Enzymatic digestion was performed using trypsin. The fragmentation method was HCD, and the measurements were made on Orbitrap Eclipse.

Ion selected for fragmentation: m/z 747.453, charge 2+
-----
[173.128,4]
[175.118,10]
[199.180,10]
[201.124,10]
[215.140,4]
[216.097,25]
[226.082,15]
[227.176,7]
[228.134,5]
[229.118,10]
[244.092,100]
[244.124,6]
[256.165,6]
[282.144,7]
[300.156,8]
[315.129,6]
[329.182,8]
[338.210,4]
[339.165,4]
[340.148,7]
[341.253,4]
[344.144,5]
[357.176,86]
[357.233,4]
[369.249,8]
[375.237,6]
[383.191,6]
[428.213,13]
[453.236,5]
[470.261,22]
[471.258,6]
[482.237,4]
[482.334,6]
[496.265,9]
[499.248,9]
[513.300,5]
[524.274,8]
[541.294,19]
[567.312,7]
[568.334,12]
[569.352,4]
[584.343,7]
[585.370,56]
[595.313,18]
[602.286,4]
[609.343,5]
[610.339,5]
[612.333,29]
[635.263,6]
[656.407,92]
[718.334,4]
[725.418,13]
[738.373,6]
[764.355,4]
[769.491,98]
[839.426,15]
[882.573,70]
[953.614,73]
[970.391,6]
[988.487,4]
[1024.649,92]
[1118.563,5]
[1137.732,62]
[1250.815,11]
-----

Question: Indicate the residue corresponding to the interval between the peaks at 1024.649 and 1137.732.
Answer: Here the gap is 113.083, a match for leucine or isoleucine (L/I) with its residue mass of 113.084.

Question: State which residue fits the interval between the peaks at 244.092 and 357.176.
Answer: The gap equals 113.084 and corresponds to leucine or isoleucine (L/I), which has a residue mass of 113.084.

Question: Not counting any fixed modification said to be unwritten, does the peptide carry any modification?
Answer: None.

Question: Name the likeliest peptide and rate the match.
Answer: NEILAAILAPLTVR
P(correct): 0.99

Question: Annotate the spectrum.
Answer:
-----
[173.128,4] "int. TV-CO"
[175.118,10] "y1"
[199.180,10] "int. IL-CO"
[201.124,10] "int. TV"
[215.140,4] "int. LT"
[216.097,25] "a2"
[226.082,15] "b2-H2O"
[227.176,7] "int. IL"
[228.134,5] "none"
[229.118,10] "none"
[244.092,100] "b2"
[244.124,6] "none"
[256.165,6] "int. LAA"
[282.144,7] "none"
[300.156,8] "none"
[315.129,6] "none"
[329.182,8] "a3"
[338.210,4] "none"
[339.165,4] "b3-H2O"
[340.148,7] "b3-NH3"
[341.253,4] "none"
[344.144,5] "none"
[357.176,86] "b3"
[357.233,4] "none"
[369.249,8] "int. ILAA"
[375.237,6] "y3"
[383.191,6] "none"
[428.213,13] "none"
[453.236,5] "b4-NH3"
[470.261,22] "b4"
[471.258,6] "none"
[482.237,4] "none"
[482.334,6] "none"
[496.265,9] "none"
[499.248,9] "none"
[513.300,5] "a5"
[524.274,8] "b5-NH3"
[541.294,19] "b5"
[567.312,7] "none"
[568.334,12] "none"
[569.352,4] "none"
[584.343,7] "a6"
[585.370,56] "y5"
[595.313,18] "b6-NH3"
[602.286,4] "none"
[609.343,5] "none"
[610.339,5] "none"
[612.333,29] "b6"
[635.263,6] "none"
[656.407,92] "y6"
[718.334,4] "none"
[725.418,13] "b7"
[738.373,6] "none"
[764.355,4] "none"
[769.491,98] "y7"
[839.426,15] "none"
[882.573,70] "y8"
[953.614,73] "y9"
[970.391,6] "none"
[988.487,4] "none"
[1024.649,92] "y10"
[1118.563,5] "none"
[1137.732,62] "y11"
[1250.815,11] "y12"
-----